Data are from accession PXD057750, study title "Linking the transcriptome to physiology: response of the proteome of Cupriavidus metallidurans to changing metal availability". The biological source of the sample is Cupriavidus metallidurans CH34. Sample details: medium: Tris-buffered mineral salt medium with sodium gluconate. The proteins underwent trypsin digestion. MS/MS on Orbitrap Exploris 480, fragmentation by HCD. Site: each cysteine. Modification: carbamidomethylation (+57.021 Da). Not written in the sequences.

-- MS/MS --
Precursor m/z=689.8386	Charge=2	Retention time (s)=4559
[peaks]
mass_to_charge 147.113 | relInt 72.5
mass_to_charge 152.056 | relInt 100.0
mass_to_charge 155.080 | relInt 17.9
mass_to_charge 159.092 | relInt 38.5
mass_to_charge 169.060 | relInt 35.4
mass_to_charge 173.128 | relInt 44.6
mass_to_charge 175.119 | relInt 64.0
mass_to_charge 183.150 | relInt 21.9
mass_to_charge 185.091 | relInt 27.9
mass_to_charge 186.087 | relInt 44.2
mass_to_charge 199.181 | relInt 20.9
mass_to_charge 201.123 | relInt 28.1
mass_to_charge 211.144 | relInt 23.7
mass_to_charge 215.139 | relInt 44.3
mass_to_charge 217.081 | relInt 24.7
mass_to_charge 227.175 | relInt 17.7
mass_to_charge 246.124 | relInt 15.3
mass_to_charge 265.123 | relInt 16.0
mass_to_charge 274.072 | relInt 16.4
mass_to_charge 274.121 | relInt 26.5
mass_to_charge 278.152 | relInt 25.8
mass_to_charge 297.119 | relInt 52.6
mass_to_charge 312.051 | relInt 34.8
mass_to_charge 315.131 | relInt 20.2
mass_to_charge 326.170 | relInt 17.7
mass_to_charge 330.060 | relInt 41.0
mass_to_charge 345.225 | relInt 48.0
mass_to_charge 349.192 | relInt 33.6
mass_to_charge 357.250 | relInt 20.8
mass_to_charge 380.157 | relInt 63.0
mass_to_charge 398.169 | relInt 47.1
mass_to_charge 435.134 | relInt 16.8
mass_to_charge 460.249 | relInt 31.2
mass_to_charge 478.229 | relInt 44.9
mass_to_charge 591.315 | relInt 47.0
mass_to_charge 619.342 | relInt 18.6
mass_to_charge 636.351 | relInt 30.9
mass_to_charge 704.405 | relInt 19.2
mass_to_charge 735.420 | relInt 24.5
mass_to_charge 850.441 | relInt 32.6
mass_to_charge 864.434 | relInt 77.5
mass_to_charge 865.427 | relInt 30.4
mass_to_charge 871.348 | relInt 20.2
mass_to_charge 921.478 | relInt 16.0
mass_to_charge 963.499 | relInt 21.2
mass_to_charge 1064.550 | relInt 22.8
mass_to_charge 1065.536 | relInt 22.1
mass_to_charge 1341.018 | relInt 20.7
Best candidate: EGQTVCIIEAMK - confident
Chemical formula: C57H99N15O20S2 | Error: -0.4 ppm | Explained intensity: 32% | Backbone bonds with an ion: 9 of 11 | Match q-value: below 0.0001 | Source protein: Biotin carboxyl carrier protein of acetyl-CoA carboxylase (accB, Q1LIU0) | Protein's organism: Cupriavidus metallidurans | Residues whose order the peaks leave open: E1-Q3
Ion assignments:
147.113 → y1+
278.152 → y2+
349.192 → y3+
478.229 → y4+
591.315 → y5+
704.405 → y6+
864.434 → y7+
963.499 → y8+
1064.550 → y9+
315.131 → b3+
169.060 → b2-H2O+
297.119 → b3-H2O+
398.169 → b4-H2O+